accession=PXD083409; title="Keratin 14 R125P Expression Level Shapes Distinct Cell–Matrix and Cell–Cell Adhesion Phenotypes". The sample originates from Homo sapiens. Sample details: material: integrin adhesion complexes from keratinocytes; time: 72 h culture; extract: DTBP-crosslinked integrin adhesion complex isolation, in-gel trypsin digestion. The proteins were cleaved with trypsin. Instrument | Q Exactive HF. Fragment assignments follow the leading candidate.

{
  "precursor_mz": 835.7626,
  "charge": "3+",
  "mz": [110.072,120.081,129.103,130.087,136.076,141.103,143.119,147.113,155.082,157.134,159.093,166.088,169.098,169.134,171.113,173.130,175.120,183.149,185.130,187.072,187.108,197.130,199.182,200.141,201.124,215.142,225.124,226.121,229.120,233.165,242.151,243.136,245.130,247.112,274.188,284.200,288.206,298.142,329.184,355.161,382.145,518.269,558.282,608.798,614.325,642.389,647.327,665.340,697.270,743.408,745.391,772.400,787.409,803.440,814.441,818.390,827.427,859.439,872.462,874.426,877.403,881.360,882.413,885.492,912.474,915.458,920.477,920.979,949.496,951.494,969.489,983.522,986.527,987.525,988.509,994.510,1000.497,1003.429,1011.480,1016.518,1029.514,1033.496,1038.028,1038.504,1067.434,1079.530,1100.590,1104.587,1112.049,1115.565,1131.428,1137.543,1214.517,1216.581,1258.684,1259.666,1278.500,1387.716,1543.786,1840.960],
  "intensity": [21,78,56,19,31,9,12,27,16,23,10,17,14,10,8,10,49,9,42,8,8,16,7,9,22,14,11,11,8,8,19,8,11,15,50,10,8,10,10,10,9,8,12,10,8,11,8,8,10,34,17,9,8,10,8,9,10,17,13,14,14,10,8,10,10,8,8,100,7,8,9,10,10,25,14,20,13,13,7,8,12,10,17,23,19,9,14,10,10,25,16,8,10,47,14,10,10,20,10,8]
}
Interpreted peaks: 920.979 [y17^2+], 120.081 [imm(F)], 274.188 [y2], 175.120 [y1], 185.130 [b2], 987.525 [y8], 157.134 [a2], 994.510 [b19^2+], 1387.716 [y12], 859.439 [y7], 745.391 [y6], 1038.028 [y19^2+], 1258.684 [y11], 1100.590 [y9], 872.462 [y16^2+], 1029.514 [y19-17^2+], 284.200 [b3], 298.142 [internal-PAE], 1543.786 [y14], 912.474 [y17-17^2+], 355.161 [internal-PAEG], 772.400 [y14^2+], 382.145 [internal-M(ox)SF], 647.327 [b6-18], 518.269 [b5], 1840.960 [y17], 614.325 [y5-17], 665.340 [b6]
Top hit: IAVM(ox)SFPAEGVESALKNNIEDVR [99%]
Mods: oxidation on M4; Elemental formula: C108H177N29O37S; Calculated mass: 2504.2581 Da; Mass error: +3.1 ppm; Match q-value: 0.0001; Source protein: Cyclin-G-associated kinase (GAK, O14976); Species: Homo sapiens; Residues the ladder does not order: I1-A2, A8-E9, G10-V11, S13-A14, N18-I19, E20-D21